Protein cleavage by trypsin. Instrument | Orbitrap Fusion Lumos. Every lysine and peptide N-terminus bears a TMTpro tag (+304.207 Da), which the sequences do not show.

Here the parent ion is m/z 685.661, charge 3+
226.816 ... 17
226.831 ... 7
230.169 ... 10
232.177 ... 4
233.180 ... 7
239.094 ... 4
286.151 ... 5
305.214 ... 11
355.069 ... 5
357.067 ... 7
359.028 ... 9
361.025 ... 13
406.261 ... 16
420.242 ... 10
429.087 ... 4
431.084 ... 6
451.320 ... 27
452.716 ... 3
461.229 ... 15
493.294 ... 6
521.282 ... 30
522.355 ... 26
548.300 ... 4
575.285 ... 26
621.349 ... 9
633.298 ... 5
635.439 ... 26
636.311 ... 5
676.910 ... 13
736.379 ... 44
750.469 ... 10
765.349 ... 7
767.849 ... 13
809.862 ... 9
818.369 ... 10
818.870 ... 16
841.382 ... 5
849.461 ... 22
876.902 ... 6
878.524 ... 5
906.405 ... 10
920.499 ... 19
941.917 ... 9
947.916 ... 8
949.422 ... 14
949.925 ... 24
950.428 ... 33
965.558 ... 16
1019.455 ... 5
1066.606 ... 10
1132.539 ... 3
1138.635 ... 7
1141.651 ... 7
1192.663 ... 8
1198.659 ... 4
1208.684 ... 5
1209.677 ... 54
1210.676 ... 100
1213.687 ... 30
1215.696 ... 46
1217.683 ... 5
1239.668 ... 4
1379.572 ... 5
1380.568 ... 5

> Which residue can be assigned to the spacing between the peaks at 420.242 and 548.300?
For a gap of 128.058, the match is glutamine (Q), with residue mass 128.059.

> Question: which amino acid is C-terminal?
Arginine [R].

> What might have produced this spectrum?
{"DQNEDIDREDFAQR": "confident, 99%"}

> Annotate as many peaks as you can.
{"286.151": "y2-NH3", "305.214": "intact tag", "420.242": "b1", "452.716": "y7-NH3++", "461.229": "y7++", "521.282": "y4", "548.300": "b2", "575.285": "y9++", "636.311": "y5", "765.349": "y6", "767.849": "b10++", "809.862": "y13-NH3++", "818.369": "y13++", "818.870": "y13++ 13C", "841.382": "b11++", "876.902": "b12++", "906.405": "b5", "1019.455": "y8-NH3", "1132.539": "y9-NH3"}

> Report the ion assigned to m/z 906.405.
The ion b5 gives the peak at m/z 906.405; it corresponds to the first 5 residues (DQNED), charge 1+.

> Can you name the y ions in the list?
y4, y5, y6, y7, y9 and y13.

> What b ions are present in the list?
b1, b2, b5, b10, b11 and b12.

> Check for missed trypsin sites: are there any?
1 found, after R8.